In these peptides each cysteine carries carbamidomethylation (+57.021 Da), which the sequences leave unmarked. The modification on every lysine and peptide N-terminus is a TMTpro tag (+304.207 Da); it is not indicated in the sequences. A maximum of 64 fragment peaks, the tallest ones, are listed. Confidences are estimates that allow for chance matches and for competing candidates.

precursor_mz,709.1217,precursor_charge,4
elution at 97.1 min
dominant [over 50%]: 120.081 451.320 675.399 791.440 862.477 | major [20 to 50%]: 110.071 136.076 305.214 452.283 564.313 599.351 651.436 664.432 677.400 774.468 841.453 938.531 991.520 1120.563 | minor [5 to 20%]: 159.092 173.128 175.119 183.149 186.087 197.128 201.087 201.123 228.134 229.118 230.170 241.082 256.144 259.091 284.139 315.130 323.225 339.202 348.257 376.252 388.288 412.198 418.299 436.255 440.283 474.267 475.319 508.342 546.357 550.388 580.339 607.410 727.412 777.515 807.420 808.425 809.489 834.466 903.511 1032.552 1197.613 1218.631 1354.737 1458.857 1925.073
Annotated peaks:
| m/z | ion |
|---|---|
| 451.320 | y1 |
| 550.388 | y2 |
| 651.436 | y3 |
| 376.252 | b1 |
| 475.319 | b2 |
| 546.357 | b3 |
| 675.399 | b4 |
| 774.468 | b5 |
| 903.511 | b6 |
| 1032.552 | b7 |
| 348.257 | a1 |
| 305.214 | cleaved tag |
Candidate: AVAEVEEMCNILSM[Oxidation]EGVTVK - about even, 60%; AVAEVEEM[Oxidation]CNILSMEGVTVK - less likely, 35%
Observed mass: 2832.458 Da

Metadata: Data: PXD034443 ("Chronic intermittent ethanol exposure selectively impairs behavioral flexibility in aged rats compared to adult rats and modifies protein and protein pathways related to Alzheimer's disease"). Organism(s): Rattus norvegicus. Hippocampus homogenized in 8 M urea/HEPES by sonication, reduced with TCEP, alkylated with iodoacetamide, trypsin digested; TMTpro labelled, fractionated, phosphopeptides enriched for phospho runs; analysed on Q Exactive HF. Conditions of this sample: material: hippocampus; time: young adult (8 weeks old at start); tmt mix: ethanol gavage and water gavage rats; fraction: 21. Enzyme: trypsin. MS instrument: Q Exactive HF.